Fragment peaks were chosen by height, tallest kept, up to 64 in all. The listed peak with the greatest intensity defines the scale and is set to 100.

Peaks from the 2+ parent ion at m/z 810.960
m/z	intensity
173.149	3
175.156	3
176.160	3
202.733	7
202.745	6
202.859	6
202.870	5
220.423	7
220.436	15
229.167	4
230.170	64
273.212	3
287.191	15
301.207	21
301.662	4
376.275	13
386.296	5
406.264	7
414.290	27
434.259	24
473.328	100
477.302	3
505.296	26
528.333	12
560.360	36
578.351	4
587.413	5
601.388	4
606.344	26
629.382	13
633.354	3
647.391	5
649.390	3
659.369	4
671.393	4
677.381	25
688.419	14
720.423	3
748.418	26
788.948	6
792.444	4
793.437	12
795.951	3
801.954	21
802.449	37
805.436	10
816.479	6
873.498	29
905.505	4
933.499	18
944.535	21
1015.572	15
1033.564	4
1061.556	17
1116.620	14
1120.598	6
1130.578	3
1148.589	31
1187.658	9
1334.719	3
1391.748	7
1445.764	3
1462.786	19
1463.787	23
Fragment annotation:
376.275  y_1
473.328  y_2
560.360  y_3
688.419  y_4
816.479  y_5
873.498  y_6
944.535  y_7
1015.572  y_8
1116.620  y_9
1187.658  y_10
1334.719  y_11
287.191  b_1
434.259  b_2
505.296  b_3
606.344  b_4
677.381  b_5
748.418  b_6
805.436  b_7
933.499  b_8
1061.556  b_9
1148.589  b_10
671.393  y_4-NH3
659.369  b_5-H2O
1130.578  b_10-H2O
406.264  a_2
477.302  a_3
578.351  a_4
649.390  a_5
720.423  a_6
905.505  a_8
1033.564  a_9
1120.598  a_10
801.954  p-H2O++
802.449  p-NH3++
230.170  cleaved tag
Sequence: [TMT6plex]-GFATAAGQQSPK[TMT6plex]
Probability: 99%
Alternatives: none in contention
Mods: a TMT 6/10/11-plex tag on the N-terminus and a TMT 6/10/11-plex tag on K12
Chemical formula: C66[13C]8H119N17[15N]2O21
Explained intensity: 73%
Protein match: ABC transporter substrate-binding protein (DQK91_19555, A0A6P1ZEQ2)
Observed mass: 1619.905 Da
Residues the ladder does not order: none

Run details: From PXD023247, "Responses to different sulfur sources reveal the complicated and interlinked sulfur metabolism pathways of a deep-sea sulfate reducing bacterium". Source organism: Oceanidesulfovibrio marinus. Sample conditions: run type: fraction series; strain: CS1; material: cells. Enzymatic digestion was performed using trypsin. Note that the data were acquired on Q Exactive Plus with HCD fragmentation.